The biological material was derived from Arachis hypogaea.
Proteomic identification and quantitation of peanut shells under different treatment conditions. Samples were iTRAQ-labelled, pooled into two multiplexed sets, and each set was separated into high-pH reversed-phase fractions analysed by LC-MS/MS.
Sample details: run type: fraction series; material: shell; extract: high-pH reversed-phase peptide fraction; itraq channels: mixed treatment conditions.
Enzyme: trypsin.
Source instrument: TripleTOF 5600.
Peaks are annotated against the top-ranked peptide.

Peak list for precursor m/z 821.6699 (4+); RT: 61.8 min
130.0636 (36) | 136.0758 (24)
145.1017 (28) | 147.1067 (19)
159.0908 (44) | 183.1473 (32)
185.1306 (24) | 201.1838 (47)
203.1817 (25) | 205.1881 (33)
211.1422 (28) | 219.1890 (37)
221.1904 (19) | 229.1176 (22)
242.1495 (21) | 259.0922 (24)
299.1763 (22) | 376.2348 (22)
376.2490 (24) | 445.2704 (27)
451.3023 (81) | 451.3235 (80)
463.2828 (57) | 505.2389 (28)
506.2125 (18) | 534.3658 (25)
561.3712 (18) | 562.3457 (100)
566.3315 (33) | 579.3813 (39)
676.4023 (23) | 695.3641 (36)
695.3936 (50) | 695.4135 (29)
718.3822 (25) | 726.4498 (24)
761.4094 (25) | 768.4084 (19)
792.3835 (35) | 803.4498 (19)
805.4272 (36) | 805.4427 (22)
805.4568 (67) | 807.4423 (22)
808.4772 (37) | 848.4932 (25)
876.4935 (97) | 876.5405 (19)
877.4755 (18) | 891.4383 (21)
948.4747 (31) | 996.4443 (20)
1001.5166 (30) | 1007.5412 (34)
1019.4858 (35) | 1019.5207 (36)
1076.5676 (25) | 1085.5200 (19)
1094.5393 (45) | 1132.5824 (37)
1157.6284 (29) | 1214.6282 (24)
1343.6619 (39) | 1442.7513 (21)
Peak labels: 136.0758 imm Y, 242.1495 GLA internal, 451.3235 y1, 695.3936 y3, 792.3835 b9, 805.4272 y12-NH3^2+, 808.4772 y4, 891.4383 b10, 948.4747 b11, 1019.4858 b12, 1076.5676 y19^2+, 1132.5824 b13, 1157.6284 y7, 1214.6282 y8, 1343.6619 y9, 1442.7513 y10
Suggested sequence: FGGMGTGLAVGALAGAVGGIALVEGADYLEDK[iTRAQ8plex] (prob. 0.90)
Modifications: an iTRAQ 8-plex tag on K32; Calculated monoisotopic mass: 3282.7113 Da; Precursor error: -18.5 ppm; Explained intensity: 26%; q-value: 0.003; From protein: C2 domain-containing protein (Ahy_A05g021939, A0A445CZ41); Position in protein: 236-267; Organism: Arachis hypogaea; Precursor neutral mass: 3282.650 Da